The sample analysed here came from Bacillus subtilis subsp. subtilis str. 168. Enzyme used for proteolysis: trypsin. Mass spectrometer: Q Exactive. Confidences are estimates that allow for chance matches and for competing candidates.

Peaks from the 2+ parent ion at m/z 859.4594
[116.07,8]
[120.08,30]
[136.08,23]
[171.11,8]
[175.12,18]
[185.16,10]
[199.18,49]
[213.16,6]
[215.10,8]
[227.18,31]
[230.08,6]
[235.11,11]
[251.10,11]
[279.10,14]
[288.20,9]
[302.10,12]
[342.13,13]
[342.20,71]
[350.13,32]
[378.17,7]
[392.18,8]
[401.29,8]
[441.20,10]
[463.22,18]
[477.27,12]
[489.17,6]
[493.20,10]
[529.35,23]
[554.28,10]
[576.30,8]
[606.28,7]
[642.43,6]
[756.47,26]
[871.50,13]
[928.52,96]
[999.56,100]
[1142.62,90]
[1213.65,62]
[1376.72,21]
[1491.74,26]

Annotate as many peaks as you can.
m/z 175.12: y1 +R
m/z 288.20: y2 +L
m/z 401.29: y3 +L
m/z 529.35: y5 +GA
m/z 642.43: y6 +I
m/z 756.47: y7 +N
m/z 871.50: y8 +D
m/z 928.52: y9 +G
m/z 999.56: y10 +A
m/z 1142.62: y11 +E[+14.0157]
m/z 1213.65: y12 +A
m/z 1376.72: y13 +Y
m/z 1491.74: y14 +D
m/z 227.18: b2 +LL
m/z 342.20: b3 +D
m/z 576.30: b5 +YA
m/z 199.18: a2
m/z 171.11: internal IG
m/z 215.10: internal AE[+14.0157]
m/z 235.11: internal YA
m/z 251.10: internal DY-CO
m/z 279.10: internal DY
m/z 350.13: internal DYA
m/z 392.18: internal LDY
m/z 463.22: internal LDYA
m/z 493.20: internal DYAE[+14.0157]
m/z 136.08: imm(Y)

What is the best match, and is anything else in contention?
{"LLDYAE[+14.0157]AGDNIGALLR": "strong"}

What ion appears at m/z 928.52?
m/z 928.52 is identified as y9, representing the last 9 residues (GDNIGALLR), charge 1+.

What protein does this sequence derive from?
Elongation factor Tu (tuf, P33166), residues 267 to 282.

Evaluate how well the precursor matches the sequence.
From the calculated m/z, 859.4596, an error of -0.2 ppm follows.

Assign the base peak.
The peak at m/z 999.56 is y10: the last 10 residues (AGDNIGALLR), charge 1+.